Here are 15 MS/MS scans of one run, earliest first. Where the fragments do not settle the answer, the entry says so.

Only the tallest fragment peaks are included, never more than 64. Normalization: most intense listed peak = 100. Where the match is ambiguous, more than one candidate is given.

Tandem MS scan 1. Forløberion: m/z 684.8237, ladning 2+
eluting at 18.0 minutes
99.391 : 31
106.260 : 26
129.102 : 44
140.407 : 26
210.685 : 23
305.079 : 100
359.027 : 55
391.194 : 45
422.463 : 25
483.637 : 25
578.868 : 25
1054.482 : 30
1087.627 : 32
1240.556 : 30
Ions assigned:
391.194 y3
1054.482 y9
1240.556 y11
Candidates:
#1 KGESNFSLDSER (confidence 90%)
Share of listed intensity explained: 20%
Backbone bonds with an ion: 3 of 11

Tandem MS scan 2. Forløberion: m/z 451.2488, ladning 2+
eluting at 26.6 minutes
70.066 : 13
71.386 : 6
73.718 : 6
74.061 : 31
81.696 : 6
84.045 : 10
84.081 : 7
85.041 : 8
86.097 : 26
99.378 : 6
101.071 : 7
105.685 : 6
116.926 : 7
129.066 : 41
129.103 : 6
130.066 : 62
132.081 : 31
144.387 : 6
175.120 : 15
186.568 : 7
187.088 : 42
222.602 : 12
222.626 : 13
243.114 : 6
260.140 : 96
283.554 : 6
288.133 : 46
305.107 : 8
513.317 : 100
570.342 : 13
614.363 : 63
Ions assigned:
70.066 imm(P)
74.061 a1
84.045 imm(Q-NH3)
86.097 imm(L/I)
101.071 imm(Q)
175.120 y1
260.140 a2
288.133 b2
513.317 y4
614.363 y5
Candidates:
#1 TWTPQLR (confidence 80%)

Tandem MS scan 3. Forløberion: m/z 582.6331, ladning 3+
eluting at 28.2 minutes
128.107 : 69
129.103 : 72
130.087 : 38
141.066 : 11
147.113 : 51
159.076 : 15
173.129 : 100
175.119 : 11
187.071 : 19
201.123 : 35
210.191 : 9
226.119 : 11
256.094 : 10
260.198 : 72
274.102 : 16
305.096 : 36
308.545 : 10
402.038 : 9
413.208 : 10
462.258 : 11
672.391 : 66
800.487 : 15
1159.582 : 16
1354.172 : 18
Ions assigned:
129.103 y1-H2O
130.087 y1-NH3
141.066 internal TG-H2O
147.113 y1
159.076 internal TG
173.129 a2
187.071 internal GE
201.123 b2
256.094 internal GES-H2O
260.198 y2
274.102 internal GES
462.258 y4
672.391 y6
800.487 y7
1159.582 y10
Candidates:
#1 VTGESLDEDKPLSDLK (confidence 90%)
Share of listed intensity explained: 75%
Backbone bonds with an ion: 7 of 15

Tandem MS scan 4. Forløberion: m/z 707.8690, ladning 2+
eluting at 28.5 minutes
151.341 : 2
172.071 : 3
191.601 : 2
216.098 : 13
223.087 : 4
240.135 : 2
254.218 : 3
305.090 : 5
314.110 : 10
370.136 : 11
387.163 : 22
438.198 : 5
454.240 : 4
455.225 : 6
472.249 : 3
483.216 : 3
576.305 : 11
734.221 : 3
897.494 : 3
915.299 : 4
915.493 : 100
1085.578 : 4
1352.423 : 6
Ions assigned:
172.071 internal NG
216.098 b2
370.136 b4-NH3
387.163 b4
472.249 y5-NH3
483.216 b5-NH3
576.305 y6
897.494 y9-H2O
915.493 y9
1085.578 y11
Candidates:
#1 TNNGIPLESGVTGR (confidence 90%)
Share of listed intensity explained: 75%
Backbone bonds with an ion: 5 of 13

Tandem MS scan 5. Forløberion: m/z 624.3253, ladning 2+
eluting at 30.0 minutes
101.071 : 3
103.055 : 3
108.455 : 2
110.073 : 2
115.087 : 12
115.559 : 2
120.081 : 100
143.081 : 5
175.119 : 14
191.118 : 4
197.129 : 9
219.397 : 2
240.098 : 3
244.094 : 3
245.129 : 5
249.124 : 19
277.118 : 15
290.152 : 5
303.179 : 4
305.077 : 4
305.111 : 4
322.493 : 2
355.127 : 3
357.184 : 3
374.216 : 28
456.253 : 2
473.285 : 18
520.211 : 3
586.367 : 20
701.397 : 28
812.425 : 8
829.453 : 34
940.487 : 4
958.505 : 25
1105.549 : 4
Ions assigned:
101.071 imm(Q)
115.087 a2
120.081 imm(F)
143.081 b2
175.119 y1
244.094 internal QD
249.124 internal FE-CO
277.118 internal FE
290.152 b3
303.179 y2
357.184 y3-NH3
374.216 y3
456.253 y4-NH3
473.285 y4
586.367 y5
701.397 y6
812.425 y7-NH3
829.453 y7
940.487 y8-H2O
958.505 y8
1105.549 y9
Candidates:
#1 AAFEQDLVAQR (confidence 99%)
Share of listed intensity explained: 88%
Backbone bonds with an ion: 9 of 10

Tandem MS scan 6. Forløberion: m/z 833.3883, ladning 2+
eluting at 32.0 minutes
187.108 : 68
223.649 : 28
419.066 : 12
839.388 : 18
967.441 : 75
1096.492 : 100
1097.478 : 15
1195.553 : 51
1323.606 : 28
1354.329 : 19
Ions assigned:
187.108 a2
839.388 y7
967.441 y9
1096.492 y10
1195.553 y11
1323.606 y13
Candidates:
#1 DVQGAVEGAEYTEAAR (confidence 90%)
Share of listed intensity explained: 82%
Backbone bonds with an ion: 5 of 15

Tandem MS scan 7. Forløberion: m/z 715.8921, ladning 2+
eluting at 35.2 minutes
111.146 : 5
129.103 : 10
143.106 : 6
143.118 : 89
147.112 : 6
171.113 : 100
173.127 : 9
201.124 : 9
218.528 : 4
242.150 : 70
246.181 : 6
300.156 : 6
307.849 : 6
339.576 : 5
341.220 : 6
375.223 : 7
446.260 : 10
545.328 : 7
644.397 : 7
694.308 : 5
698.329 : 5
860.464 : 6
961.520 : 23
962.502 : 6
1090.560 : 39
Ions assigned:
129.103 y1-H2O
143.118 a2
147.112 y1
171.113 b2
242.150 b3
246.181 y2
300.156 internal AVE
341.220 b4
375.223 y3
446.260 y4
545.328 y5
644.397 y6
860.464 y8
961.520 y9
1090.560 y10
Candidates:
#1 AVAVETTDVVAEVK (confidence 99%)
Share of listed intensity explained: 87%
Backbone bonds with an ion: 11 of 13

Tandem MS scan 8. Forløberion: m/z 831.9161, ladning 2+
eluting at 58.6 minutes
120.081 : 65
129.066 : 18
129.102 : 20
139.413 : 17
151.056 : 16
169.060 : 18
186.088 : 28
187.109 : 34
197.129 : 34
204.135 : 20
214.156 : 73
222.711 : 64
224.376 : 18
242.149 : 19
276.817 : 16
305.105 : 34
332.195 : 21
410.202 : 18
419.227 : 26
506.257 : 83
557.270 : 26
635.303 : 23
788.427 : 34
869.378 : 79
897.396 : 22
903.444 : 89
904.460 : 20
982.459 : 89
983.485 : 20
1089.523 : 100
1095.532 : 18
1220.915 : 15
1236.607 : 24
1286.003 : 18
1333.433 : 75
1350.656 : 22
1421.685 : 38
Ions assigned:
120.081 imm(F)
214.156 a2
242.149 b2
410.202 b4-NH3
557.270 b5-NH3
788.427 y7
903.444 y8
1089.523 y9
1236.607 y10
1350.656 y11
1421.685 y12
Candidates:
#1 QLANFWDSNELAVR (confidence 90%)
Share of listed intensity explained: 37%
Backbone bonds with an ion: 6 of 13

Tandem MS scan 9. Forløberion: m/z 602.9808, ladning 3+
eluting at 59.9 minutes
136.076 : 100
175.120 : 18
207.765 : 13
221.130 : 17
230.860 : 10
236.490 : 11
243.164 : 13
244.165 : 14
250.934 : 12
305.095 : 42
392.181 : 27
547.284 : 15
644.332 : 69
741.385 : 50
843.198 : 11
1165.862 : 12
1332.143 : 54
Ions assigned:
136.076 imm(Y)
175.120 y1
392.181 b3
547.284 y5
644.332 y6
741.385 y7
Candidates:
#1 YLDLLPTSYPPAETAR (confidence 90%)
Share of listed intensity explained: 57%
Backbone bonds with an ion: 5 of 15

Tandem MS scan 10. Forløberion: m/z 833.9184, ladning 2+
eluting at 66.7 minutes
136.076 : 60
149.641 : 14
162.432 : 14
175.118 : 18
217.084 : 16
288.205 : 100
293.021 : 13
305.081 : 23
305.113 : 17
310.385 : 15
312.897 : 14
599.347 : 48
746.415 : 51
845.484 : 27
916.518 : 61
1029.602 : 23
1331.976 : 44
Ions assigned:
136.076 imm(Y)
175.118 y1
288.205 y2
599.347 y5
746.415 y6
845.484 y7
916.518 y8
1029.602 y9
Candidates:
#1 YTDEELAVFPVDIR (confidence 99%)
Share of listed intensity explained: 70%
Backbone bonds with an ion: 7 of 13

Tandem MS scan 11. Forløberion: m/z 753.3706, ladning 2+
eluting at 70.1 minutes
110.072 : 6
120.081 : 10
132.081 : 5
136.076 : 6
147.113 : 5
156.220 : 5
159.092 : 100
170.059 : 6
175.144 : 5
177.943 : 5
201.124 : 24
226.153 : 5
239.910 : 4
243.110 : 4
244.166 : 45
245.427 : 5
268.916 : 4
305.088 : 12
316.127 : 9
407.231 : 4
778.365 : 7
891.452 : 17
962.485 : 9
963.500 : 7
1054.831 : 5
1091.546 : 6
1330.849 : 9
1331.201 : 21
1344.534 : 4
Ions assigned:
136.076 imm(Y)
147.113 y1
159.092 imm(W)
201.124 a2
243.110 internal NGA
244.166 y2
316.127 internal WE
407.231 y3
778.365 y7
891.452 y8
962.485 y9
1091.546 y10
Candidates:
#1 DLWEAIENGAYPK (confidence 99%)
Share of listed intensity explained: 67%
Backbone bonds with an ion: 7 of 12

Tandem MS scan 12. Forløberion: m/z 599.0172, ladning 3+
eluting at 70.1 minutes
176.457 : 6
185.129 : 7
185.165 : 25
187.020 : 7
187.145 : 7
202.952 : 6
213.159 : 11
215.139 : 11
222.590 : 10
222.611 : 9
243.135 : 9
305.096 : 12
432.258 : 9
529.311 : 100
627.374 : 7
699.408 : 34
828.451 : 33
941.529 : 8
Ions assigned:
185.129 internal LA
185.165 a2
187.145 internal IT-CO
213.159 b2
215.139 internal IT
243.135 internal LE
432.258 y4
529.311 y5
627.374 b6
699.408 y7
828.451 y8
941.529 y9
Candidates:
#1 VITLAEGGLLEVAPGLSR (confidence 90%)
Share of listed intensity explained: 84%
Backbone bonds with an ion: 7 of 17

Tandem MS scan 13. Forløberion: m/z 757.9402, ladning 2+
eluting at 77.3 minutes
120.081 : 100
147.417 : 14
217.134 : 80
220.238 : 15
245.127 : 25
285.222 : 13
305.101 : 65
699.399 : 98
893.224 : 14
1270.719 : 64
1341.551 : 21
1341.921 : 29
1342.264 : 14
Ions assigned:
120.081 imm(F)
217.134 a2
245.127 b2
699.399 y6
1270.719 y11
Candidates:
#1 FPPLTFIPLDNIK (confidence 60%)

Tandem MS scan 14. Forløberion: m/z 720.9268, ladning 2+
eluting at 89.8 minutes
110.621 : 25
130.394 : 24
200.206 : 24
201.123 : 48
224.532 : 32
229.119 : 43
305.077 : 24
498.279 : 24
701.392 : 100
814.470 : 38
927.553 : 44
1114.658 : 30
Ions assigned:
201.123 a2
229.119 b2
701.392 y7
814.470 y8
927.553 y9
Candidates:
#1 DLVSVLIGGLVEAR (confidence 90%)
Share of listed intensity explained: 60%
Backbone bonds with an ion: 4 of 13

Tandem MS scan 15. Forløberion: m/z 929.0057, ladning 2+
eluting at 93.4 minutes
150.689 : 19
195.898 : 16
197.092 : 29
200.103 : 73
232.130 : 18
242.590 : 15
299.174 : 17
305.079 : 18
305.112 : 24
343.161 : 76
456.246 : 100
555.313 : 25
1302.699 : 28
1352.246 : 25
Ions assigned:
197.092 b2-H2O
200.103 internal AQ
299.174 internal LAN
343.161 b3
456.246 b4
555.313 b5
1302.699 y12
Candidates:
#1 (ac)-TAQLVASELANLIQESK (confidence 60%)

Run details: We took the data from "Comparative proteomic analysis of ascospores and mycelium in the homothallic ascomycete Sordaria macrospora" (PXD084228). Species of origin: Sordaria macrospora. Proteins were subjected to digestion with trypsin. Spectra were acquired by HCD fragmentation; the instrument was Q Exactive HF.